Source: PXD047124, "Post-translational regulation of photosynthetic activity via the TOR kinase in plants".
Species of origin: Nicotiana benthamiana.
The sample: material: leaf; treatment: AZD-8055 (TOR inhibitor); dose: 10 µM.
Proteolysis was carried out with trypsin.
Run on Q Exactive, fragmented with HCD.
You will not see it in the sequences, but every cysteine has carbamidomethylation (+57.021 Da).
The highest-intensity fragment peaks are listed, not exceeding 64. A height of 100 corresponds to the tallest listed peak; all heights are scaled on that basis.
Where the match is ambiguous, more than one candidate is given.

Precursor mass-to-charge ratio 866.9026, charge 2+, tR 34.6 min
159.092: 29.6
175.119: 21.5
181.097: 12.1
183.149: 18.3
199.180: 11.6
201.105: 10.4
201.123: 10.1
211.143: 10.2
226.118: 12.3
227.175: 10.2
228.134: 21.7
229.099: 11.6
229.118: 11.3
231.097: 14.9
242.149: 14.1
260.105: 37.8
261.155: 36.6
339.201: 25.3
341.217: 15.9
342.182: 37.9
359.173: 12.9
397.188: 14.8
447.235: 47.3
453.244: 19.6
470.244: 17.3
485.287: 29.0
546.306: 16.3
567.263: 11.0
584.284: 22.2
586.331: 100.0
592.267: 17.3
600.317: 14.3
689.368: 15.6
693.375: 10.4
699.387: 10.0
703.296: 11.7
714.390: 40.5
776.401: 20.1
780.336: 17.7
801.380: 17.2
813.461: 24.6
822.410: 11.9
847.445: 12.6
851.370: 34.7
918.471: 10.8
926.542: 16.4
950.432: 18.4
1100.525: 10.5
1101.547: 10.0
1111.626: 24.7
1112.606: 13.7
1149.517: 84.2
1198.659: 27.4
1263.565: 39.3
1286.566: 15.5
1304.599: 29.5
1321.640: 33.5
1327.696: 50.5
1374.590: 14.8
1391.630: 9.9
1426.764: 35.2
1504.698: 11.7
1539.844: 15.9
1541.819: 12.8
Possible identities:
1. MPLQNPDDEFVWNK (very high)
Monoisotopic mass: 1731.7927 Da; Order not fixed by the main ion series: P6-D8, N13-K14
Peak annotations: 261.16 (y2) | 447.24 (y3) | 546.31 (y4) | 693.38 (y5) | 822.41 (y6) | 1149.52 (y9) | 1263.57 (y10) | 1391.63 (y11) | 1504.70 (y12) | 801.38 (y13²⁺) | 229.10 (b2) | 342.18 (b3) | 470.24 (b4) | 584.28 (b5) | 1286.57 (b11) | 1374.59 (y11-NH3) | 567.26 (b5-NH3) | 201.11 (a2) | 339.20 (internal PLQ) | 453.24 (internal PLQN) | 159.09 (imm(W))